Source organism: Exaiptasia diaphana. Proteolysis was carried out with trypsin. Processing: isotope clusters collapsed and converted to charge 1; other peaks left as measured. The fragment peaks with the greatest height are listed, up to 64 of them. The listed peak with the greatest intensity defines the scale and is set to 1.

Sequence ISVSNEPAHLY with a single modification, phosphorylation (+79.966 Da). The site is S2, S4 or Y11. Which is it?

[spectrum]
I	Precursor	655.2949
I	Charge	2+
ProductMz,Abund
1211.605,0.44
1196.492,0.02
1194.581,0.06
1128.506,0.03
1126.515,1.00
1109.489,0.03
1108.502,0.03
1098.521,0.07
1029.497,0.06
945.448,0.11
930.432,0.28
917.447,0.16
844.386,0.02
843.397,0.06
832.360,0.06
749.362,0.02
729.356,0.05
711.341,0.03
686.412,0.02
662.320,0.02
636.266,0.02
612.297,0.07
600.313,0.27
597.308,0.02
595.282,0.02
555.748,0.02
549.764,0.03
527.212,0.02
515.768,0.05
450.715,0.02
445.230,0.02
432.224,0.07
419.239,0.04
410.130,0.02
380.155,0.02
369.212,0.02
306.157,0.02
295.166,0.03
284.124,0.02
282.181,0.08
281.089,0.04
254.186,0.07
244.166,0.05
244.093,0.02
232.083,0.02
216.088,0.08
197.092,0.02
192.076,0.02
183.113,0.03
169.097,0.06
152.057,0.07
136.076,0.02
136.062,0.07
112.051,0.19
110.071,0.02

Ion(s) b2 at 281.089, y8 at 930.432 and y9 at 1029.497: match for S2, no match for S4. Supporting ion data: y3 at 432.224, y5 at 600.313 and y8 at 930.432. Fit: S2, not Y11. The modified residue is S2: IS[Phospho]VSNEPAHLY.

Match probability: 0.99
Peak labels: H immonium (110.07) | Y immonium (136.08) | b2-H3PO4 (183.11) | b2 (281.09) | b3-H3PO4 (282.18) | y2 (295.17) | int(PAH) (306.16) | b4-H3PO4 (369.21) | b3 (380.16) | int(PAHL) (419.24) | y3 (432.22) | b10-H3PO4(2+) (515.77) | y10-H3PO4(2+) (549.76) | b10-H2O(2+) (555.75) | y5 (600.31) | b6-H3PO4 (612.30) | y6-H2O (711.34) | y6 (729.36) | y7 (843.40) | b9-H3PO4 (917.45) | y8 (930.43) | y9 (1029.50) | y10-H3PO4 (1098.52) | b10 (1128.51) | y10 (1196.49)